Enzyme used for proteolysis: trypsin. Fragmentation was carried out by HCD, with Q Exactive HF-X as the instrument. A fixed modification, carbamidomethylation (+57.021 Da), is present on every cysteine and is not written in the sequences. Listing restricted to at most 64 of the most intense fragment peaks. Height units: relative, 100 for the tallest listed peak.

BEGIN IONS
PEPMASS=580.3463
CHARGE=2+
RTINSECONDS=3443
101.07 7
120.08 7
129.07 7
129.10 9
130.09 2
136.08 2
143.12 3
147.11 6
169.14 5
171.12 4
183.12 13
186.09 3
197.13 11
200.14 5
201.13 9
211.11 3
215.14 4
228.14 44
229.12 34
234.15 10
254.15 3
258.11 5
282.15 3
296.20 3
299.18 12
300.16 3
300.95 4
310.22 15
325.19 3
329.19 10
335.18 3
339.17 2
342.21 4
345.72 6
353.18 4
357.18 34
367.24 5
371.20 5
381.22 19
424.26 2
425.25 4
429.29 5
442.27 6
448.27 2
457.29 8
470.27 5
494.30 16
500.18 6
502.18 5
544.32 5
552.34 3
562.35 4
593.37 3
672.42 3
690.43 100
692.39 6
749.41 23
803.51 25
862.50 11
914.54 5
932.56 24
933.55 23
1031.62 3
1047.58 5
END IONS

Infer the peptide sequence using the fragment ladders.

Precursor neutral mass is 1158.678 Da (m/z 580.3463, charge state 2+).

With water plus a proton (19.018) as the starting point, the y ladder from the C-terminus reads:
y1 147.11: +128.09 = K
y2 234.15: +87.04 = S
y3 381.22: +147.07 = F
y4 494.30: +113.08 = L/I
y5 593.37: +99.07 = V
y6 690.43: +97.06 = P
y7 803.51: +113.08 = L/I
y8 932.56: +129.05 = E
y9 1031.62: +99.06 = V
How far from the last y ion to MH+? 128.07 = maybe Q, or A + G; order not shown

Reading the b ions from the N-terminus, with a proton (1.007) as the start:
b 129.07: +128.06 = maybe Q, or A + G; order not shown
b 228.14: +99.07 = V
b 357.18: +129.04 = E
b 470.27: +113.09 = L/I

Putting the steps together: {128.06}VELPVLFSK. This is not a full sequence. L is written for L/I.

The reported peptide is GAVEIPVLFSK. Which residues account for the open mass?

128.06 Da is GA, whose residues add up to 128.059.
Its calculated mass is 1158.665 Da, and the precursor gives 1158.678.

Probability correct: 0.99
Marked peaks:
101.07,a2
120.08,Imm-F
129.07,b2
129.10,y1-H2O
130.09,y1-NH3
143.12,int AV-CO
147.11,y1
169.14,int PV-CO
171.12,int AV
197.13,int PV
200.14,a3
201.13,int VE-CO
211.11,int VE-H2O
228.14,b3
229.12,int VE
234.15,y2
282.15,int AVE-H2O
300.16,int AVE
310.22,int IPV
329.19,a4
339.17,b4-H2O
342.21,int VEI
345.72,y6 2+
357.18,b4
381.22,y3
442.27,a5
457.29,int PVLF
470.27,b5
494.30,y4
544.32,int PVLFS
593.37,y5
672.42,y6-H2O
690.43,y6
803.51,y7
914.54,y8-H2O
932.56,y8
1031.62,y9